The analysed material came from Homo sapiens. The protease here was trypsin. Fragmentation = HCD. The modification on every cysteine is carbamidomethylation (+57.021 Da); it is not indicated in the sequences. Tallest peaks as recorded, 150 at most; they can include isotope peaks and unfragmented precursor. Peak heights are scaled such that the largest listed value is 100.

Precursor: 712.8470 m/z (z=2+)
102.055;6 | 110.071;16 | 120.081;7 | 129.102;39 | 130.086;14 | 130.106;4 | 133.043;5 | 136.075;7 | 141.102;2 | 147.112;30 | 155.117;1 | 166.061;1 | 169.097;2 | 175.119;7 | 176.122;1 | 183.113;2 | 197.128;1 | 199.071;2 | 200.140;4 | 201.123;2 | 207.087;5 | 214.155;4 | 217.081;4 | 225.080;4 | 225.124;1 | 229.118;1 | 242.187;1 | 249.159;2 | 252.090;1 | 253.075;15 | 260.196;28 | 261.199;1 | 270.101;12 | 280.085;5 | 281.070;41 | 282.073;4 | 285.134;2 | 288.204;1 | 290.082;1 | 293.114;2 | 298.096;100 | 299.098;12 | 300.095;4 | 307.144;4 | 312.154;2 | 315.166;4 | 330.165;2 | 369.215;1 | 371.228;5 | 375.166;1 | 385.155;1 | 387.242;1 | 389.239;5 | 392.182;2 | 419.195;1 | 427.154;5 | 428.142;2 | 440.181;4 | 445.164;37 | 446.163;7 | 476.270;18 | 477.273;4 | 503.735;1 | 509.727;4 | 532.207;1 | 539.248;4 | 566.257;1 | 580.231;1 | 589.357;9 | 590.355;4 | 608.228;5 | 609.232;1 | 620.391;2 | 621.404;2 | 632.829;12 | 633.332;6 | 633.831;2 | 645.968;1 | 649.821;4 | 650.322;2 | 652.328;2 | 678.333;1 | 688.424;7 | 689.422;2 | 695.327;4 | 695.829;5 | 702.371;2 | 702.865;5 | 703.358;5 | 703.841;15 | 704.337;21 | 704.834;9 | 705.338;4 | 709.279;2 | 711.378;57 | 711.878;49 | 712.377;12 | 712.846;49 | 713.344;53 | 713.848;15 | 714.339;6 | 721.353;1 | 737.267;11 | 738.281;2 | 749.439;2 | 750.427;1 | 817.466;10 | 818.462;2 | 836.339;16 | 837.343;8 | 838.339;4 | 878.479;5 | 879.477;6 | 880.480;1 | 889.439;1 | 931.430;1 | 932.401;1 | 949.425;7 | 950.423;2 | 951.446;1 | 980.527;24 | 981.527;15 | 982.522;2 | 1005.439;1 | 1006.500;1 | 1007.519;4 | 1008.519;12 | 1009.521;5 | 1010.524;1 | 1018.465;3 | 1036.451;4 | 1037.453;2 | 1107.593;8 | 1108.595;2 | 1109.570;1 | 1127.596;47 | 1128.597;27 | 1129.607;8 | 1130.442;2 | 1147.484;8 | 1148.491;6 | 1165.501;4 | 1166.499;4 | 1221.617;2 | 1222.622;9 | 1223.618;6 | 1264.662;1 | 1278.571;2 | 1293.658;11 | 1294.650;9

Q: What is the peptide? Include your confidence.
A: CHFYEVLSEIK (secure)

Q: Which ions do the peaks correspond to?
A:
298.10: b2+
713.34: p++ isotope
712.85: p++
1127.60: y9+
129.10: y1-H2O+
445.16: b3+
147.11: y1+
260.20: y2+
1128.60: y9+ isotope
980.53: y8+
704.34: p-NH3++
476.27: y4+
110.07: immonium H
836.34: b6+
981.53: y8+ isotope
703.84: p-H2O++
713.85: p++ 2nd isotope
130.09: y1-NH3+
632.83: y10++
270.10: a2+
299.10: b2+ isotope
737.27: b5+
817.47: y7+
589.36: y5+
704.83: p-NH3++ isotope
1147.48: b9-H2O+
1129.61: y9+ 2nd isotope
837.34: b6+ isotope
688.42: y6+
949.43: b7+
136.08: immonium Y
446.16: b3+ isotope
120.08: immonium F
633.33: y10++ isotope
1148.49: b9-H2O+ isotope
102.06: immonium E
389.24: y3+
133.04: a1+
280.09: b2-H2O+
371.23: y3-H2O+
427.15: b3-H2O+
608.23: b4+
440.18: FYE internal
1165.50: b9+
705.34: p-NH3++ 2nd isotope
130.11: y1-H2O+ isotope
217.08: SE internal
509.73: b8-H2O++
1166.50: b9+ isotope
539.25: FYEV internal
1036.45: b8+
477.27: y4+ isotope
590.36: y5+ isotope
838.34: b6+ 2nd isotope
950.42: b7+ isotope
201.12: LS internal
818.46: y7+ isotope
183.11: LS-H2O internal
689.42: y6+ isotope
285.13: HF internal
392.18: YEV internal
982.52: y8+ 2nd isotope
199.07: SE-H2O internal
330.17: LSE internal
633.83: y10++ 2nd isotope
312.15: LSE-H2O internal
1037.45: b8+ isotope
709.28: a5+
1278.57: b10+
293.11: YE internal
1264.66: y10+
229.12: EV internal
580.23: a4+
261.20: y2+ isotope
242.19: y2-H2O+
609.23: b4+ isotope

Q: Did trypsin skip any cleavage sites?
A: Zero.

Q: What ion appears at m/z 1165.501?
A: Ion: b9+. m/z: 1165.501. Corresponds to the first 9 residues (CHFYEVLSE), charge 1+.

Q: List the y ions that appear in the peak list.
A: y1, y2, y3, y4, y5, y6, y7, y8, y9 and y10.